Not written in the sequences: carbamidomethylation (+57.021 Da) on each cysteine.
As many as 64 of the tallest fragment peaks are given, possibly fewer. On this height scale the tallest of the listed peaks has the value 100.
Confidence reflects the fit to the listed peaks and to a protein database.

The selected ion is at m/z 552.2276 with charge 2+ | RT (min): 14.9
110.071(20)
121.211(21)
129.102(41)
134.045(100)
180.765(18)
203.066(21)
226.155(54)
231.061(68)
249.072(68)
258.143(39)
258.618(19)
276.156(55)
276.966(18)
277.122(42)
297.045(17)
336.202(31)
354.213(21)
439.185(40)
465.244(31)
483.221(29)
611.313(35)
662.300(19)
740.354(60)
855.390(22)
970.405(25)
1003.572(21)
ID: KPQQEEDDD
Confidence: 99%
Mods: none; Molecular formula: C43H66N12O22; Theoretical neutral mass: 1102.4415 Da; Bonds covered: 6 of 8; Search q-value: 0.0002; Taxon: Glycine max; Precursor neutral mass: 1102.441 Da; Peptide ends: one end was not made by the enzyme; Residues the ladder does not order: K1-P2, Q4-E5
Peak annotations:
ion	m/z
y1	134.045
y2	249.072
y2-H2O	231.061
b6	740.354
b2	226.155
b5	611.313
b3-H2O	336.202
b4-NH3	465.244
int. PQQE	483.221
b8	970.405
b7	855.390
b3	354.213

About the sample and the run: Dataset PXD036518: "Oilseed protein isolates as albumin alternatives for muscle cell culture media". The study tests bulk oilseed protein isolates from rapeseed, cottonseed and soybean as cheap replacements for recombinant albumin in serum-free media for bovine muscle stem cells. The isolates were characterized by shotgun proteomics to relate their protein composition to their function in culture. Experimental condition: organism: Glycine max; material: soybean protein isolate; extract: alkaline extraction, acid precipitation, soluble at pH 7.2, ultrafiltration 3 kDa. The protein sample was treated with trypsin for digestion. The spectra come from Orbitrap Exploris 480, and fragmentation was by HCD.